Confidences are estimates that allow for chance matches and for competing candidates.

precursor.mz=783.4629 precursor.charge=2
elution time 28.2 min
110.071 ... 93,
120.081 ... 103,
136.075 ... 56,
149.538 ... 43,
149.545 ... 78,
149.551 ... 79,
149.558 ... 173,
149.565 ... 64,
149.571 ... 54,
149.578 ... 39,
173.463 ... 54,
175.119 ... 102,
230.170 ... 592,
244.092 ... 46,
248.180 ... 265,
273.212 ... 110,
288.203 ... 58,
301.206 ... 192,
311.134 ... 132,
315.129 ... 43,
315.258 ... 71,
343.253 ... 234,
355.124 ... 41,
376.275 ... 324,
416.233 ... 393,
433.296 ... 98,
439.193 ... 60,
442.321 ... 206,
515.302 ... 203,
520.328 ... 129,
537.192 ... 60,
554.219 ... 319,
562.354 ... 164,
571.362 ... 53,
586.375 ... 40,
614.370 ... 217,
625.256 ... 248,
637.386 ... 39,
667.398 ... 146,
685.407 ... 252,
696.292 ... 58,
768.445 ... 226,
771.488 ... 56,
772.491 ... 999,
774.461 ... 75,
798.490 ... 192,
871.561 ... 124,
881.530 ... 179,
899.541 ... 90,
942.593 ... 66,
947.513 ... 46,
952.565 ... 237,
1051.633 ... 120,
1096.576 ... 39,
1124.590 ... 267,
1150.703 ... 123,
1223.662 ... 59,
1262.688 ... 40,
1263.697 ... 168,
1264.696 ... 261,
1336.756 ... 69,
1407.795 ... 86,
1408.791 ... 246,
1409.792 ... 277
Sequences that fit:
* (+229.16)-ADVVALTFSGK(+229.16) (probable)
Modifications: a TMT 6/10/11-plex tag on the N-terminus and a TMT 6/10/11-plex tag on K11
Elemental formula: C66[13C]8H122N14[15N]2O20
Monoisotopic mass: 1564.9230 Da
Precursor error: -7.5 ppm
Intensity explained: 41%
Cleavages seen: 10 of 10
Protein match: Carboxy-cis,cis-muconate cyclase-like protein (CTHT_0043430, G0S8U3)
Stretches of unproven order: none
Fragment annotation: Imm-F 120.081; intact tag 230.170; a1 273.212; b1 301.206; y1 376.275; b2 416.233; y2 433.296; b3 515.302; y3 520.328; a4 586.375; b4 614.370; y4 667.398; b5 685.407; y5 768.445; p-H2O(2+) 774.461; b6 798.490; y6 881.530; b7 899.541; y7 952.565; y8 1051.633; y9 1150.703

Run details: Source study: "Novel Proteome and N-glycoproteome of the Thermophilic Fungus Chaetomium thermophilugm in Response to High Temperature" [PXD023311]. The biological source of the sample is Thermochaetoides thermophila. Conditions of this sample: strain: CGMCC 3.17990; material: mycelium; medium: CCM medium; time: 3 days growth; temperature: 30, 50 and 55 °C mixed in one TMT set; fraction: 17. Protease: trypsin. Recorded with HCD fragmentation (instrument: Q Exactive Plus).